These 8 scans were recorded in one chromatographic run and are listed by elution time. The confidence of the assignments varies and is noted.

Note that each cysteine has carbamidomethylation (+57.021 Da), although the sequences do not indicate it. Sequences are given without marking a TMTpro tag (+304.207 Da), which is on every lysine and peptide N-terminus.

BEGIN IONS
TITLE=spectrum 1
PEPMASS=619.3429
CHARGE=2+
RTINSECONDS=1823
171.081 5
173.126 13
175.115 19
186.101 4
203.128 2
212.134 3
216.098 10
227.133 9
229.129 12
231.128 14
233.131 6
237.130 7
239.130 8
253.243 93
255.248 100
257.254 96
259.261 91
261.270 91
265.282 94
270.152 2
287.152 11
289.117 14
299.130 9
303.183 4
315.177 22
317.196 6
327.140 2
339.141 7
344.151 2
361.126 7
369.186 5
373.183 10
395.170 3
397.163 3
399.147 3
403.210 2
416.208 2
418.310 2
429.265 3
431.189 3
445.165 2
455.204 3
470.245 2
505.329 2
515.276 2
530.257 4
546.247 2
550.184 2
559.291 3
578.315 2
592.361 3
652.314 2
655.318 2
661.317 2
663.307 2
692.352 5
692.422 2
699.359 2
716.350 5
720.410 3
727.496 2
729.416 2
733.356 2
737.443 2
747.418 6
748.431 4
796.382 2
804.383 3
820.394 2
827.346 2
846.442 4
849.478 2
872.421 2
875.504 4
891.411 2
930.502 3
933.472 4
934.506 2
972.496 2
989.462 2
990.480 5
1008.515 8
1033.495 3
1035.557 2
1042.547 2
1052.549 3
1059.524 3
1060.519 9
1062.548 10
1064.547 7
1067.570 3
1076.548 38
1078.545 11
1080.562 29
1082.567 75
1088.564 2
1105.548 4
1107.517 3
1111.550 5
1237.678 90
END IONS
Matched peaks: y7 = 733.356, y8 +I = 846.442, b2 +SI = 505.329, b3 +S = 592.361, y2-NH3 = 229.129, y4-NH3 = 373.183, precursor = 1237.678
Peptide: SISQQSGAR
Certainty: weak

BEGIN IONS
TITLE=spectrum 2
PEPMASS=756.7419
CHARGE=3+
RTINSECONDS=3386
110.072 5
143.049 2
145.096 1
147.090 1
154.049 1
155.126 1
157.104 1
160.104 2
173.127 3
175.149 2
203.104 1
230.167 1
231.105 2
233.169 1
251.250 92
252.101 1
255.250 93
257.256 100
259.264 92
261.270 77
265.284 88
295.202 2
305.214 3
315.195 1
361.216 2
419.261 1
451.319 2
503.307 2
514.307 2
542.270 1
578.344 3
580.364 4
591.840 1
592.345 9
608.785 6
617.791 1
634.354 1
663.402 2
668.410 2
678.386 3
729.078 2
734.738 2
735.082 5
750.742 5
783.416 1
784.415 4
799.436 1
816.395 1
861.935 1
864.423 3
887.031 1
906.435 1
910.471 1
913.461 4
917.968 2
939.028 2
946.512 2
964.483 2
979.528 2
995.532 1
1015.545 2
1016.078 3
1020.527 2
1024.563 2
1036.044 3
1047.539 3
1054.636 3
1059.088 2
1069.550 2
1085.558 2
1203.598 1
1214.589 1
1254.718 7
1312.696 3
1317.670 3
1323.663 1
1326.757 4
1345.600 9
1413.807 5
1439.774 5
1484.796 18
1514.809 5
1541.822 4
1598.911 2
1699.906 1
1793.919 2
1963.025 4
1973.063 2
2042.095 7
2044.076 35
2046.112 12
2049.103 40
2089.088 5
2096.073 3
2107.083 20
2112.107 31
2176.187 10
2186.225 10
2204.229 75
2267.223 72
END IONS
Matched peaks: y1 +K = 451.319, y2 +E = 580.364, y4 +GM[Oxidation] = 784.415, y5 +E = 913.461, y7 +AT = 1085.558, y8 +E = 1214.589, b4 = 1054.636, b5(2+) +E = 592.345, b6 +A = 1254.718, b7(2+) +T = 678.386, b8 +E = 1484.796, b9 +G = 1541.822, y3-CH4SO = 663.402, precursor-H2O(3+) = 750.742, tag ion = 305.214
Peptide: SKTEEATEGM[Oxidation]EK
Certainty: strong

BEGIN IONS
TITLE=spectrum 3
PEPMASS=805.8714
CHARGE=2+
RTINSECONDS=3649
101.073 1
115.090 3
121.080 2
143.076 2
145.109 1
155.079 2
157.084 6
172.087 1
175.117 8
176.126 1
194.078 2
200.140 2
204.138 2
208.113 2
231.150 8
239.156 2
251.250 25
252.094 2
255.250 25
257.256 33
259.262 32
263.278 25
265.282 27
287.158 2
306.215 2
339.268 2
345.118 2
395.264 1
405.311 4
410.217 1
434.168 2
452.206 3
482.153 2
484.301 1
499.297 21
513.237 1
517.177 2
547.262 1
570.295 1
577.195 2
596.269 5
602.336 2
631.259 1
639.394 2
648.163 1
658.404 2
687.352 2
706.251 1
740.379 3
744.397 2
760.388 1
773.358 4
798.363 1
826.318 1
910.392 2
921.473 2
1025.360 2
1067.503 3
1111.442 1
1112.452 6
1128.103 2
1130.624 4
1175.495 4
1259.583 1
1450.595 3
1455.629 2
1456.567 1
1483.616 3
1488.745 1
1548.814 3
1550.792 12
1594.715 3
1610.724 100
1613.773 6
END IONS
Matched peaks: y1 +R = 175.117, y4 +PVQ = 499.297, y10 = 1175.495, b5 = 910.392, b7 +SD = 1112.452
Peptide: MCPGCSDPVQR
Certainty: weak

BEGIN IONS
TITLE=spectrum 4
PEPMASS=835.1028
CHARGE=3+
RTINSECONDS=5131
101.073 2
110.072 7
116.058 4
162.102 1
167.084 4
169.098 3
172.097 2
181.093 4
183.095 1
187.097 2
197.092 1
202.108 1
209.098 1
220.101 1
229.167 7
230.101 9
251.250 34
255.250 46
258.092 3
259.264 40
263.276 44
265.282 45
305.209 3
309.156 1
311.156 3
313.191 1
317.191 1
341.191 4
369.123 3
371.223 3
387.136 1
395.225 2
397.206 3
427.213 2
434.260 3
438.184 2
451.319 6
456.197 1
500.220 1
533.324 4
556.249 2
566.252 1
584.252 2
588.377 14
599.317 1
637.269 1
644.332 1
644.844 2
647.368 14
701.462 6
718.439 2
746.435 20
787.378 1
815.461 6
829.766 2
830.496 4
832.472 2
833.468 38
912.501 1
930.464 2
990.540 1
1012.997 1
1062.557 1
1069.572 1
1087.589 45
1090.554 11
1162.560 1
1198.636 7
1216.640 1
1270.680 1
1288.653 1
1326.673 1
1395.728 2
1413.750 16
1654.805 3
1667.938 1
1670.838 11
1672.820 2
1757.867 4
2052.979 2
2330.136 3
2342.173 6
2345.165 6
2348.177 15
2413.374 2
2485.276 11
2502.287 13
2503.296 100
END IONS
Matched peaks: y1 +K = 451.319, y2 +H = 588.377, y3 +L = 701.462, y4 +E = 830.496, y5 +C = 990.540, y6 +P = 1087.589, y9 +PTQ = 1413.750, y11 +PC = 1670.838, y12 +S = 1757.867, b1 +E = 434.260, b2 +V = 533.324, b3 +N = 647.368, b4 +V = 746.435, b5 +S = 833.468, b7 +PC = 1090.554, b9 +PT = 1288.653, b15 = 2052.979, y6-H2O = 1069.572, y7-NH3 = 1198.636, y7-H2O(2+) = 599.317, y9-H2O = 1395.728, b5-H2O = 815.461, b6-H2O = 912.501, a4 = 718.439, a7 = 1062.557, precursor = 2503.296, internal PCE-H2O = 369.123, internal PCE = 387.136, internal PCEL = 500.220, internal PCPTQ = 584.252, imm H = 110.072
Peptide: EVNVSPCPTQPCELHK
Certainty: very strong

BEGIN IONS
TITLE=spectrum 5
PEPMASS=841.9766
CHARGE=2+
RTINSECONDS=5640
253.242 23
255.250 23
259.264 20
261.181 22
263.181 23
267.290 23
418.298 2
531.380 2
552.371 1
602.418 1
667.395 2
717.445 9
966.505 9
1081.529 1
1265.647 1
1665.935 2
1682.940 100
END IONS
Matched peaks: y2 +TK = 552.371, y3 +D = 667.395, y6 +PSD = 966.505, y7 +D = 1081.529, y9 +LA = 1265.647, b1 +I = 418.298, b2 +L = 531.380, b3 +A = 602.418, b4 +D = 717.445, precursor = 1682.940
Peptide: ILADPSDDTK
Certainty: strong

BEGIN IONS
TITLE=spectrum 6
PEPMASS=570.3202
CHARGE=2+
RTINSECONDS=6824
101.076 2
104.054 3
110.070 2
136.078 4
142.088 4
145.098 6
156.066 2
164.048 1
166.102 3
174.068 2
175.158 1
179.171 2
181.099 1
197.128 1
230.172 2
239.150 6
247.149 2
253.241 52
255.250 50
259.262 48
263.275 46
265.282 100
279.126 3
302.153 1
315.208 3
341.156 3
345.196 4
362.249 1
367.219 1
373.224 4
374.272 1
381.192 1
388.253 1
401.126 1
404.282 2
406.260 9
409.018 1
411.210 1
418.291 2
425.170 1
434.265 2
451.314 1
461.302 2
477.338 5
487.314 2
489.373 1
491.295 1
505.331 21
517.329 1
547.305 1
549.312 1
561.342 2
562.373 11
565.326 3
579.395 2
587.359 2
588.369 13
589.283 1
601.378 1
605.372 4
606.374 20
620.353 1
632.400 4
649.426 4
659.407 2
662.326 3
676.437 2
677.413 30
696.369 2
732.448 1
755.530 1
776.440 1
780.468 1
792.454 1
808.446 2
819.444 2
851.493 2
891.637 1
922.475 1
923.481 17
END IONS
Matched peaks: b1 +T = 406.260, b2 +V = 505.331, b3 +T = 606.374, b4 +A = 677.413, b5 +M = 808.446, b6 +D = 923.481, b2-H2O = 487.314, b3-H2O = 588.369, b4-H2O = 659.407, a2 = 477.338, imm M = 104.054
Peptide: TVTAMDVV
Certainty: moderate

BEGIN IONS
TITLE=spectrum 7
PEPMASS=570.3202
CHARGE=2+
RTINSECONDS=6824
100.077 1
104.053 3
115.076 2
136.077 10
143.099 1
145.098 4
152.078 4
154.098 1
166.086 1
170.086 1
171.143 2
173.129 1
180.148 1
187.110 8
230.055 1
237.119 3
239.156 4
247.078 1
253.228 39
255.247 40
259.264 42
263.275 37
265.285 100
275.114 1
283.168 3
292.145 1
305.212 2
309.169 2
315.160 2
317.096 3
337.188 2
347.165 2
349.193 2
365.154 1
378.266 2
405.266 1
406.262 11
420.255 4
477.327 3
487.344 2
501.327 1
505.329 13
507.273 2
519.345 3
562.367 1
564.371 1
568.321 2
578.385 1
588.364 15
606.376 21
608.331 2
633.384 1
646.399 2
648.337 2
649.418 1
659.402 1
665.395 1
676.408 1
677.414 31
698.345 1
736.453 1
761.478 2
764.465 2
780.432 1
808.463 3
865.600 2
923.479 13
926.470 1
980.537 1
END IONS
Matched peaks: b1 +T = 406.262, b2 +V = 505.329, b3 +T = 606.376, b4 +A = 677.414, b6 +MD = 923.479, y1-H2O = 100.077, b3-H2O = 588.364, b4-H2O = 659.402, a1 = 378.266, a3 = 578.385, a4 = 649.418, imm M = 104.053, tag ion = 305.212
Peptide: TVTAMDVV
Certainty: strong

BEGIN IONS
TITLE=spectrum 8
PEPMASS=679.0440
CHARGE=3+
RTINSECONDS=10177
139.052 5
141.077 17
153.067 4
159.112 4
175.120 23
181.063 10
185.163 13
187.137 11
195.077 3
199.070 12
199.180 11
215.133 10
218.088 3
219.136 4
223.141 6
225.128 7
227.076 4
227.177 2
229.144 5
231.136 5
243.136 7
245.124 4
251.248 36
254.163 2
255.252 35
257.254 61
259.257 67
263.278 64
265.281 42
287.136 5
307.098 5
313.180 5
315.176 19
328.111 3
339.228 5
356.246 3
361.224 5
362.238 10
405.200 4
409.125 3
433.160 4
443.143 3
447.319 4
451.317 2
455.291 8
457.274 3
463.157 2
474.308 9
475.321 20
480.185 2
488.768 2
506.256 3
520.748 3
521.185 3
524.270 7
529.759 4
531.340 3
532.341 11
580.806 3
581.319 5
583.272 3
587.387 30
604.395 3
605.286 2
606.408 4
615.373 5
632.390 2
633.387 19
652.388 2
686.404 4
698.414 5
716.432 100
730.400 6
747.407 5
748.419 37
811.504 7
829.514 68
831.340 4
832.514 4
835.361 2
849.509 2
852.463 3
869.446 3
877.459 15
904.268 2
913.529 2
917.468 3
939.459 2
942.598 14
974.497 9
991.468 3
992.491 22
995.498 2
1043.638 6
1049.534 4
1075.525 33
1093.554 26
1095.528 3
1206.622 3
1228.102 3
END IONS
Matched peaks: y1 +R = 175.120, y3 +VS = 361.224, y4 +L = 474.308, y5 +I = 587.387, y6 +E = 716.432, y7 +I = 829.514, y8 +L = 942.598, y9 +T = 1043.638, b1 +G = 362.238, b2 +L = 475.321, b3 +G = 532.341, b4 +T = 633.387, b5 +D = 748.419, b6 +E = 877.459, b7 +D = 992.491, b8 +T = 1093.554, b9 +L = 1206.622, y2-NH3 = 245.124, y4-NH3 = 457.274, y4-NH3(2+) = 229.144, y6-H2O = 698.414, y7-H2O = 811.504, b4-H2O = 615.373, b5-H2O = 730.400, b8-H2O = 1075.525, a2 = 447.319, internal LI-CO = 199.180, internal LI = 227.177, internal IE = 243.136, internal EILV = 455.291
Peptide: GLGTDEDTLIEILVSR
Certainty: very strong

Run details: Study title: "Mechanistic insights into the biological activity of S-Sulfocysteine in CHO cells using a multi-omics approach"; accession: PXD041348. Source organism: Cricetulus griseus. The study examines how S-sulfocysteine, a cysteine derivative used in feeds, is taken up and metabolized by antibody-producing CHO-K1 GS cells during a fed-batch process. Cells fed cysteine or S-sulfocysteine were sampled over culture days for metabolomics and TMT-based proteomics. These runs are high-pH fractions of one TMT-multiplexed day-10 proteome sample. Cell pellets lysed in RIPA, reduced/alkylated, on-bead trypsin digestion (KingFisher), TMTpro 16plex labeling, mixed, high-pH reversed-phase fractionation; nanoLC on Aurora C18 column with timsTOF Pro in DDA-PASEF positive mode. Conditions of this sample: run type: fraction series; strain: CHO-K1 GS; material: cells; extract: tryptic peptides, high pH reversed-phase fraction; fraction: fraction 2. Enzyme used for proteolysis: trypsin. Instrument for these spectra: timsTOF Pro.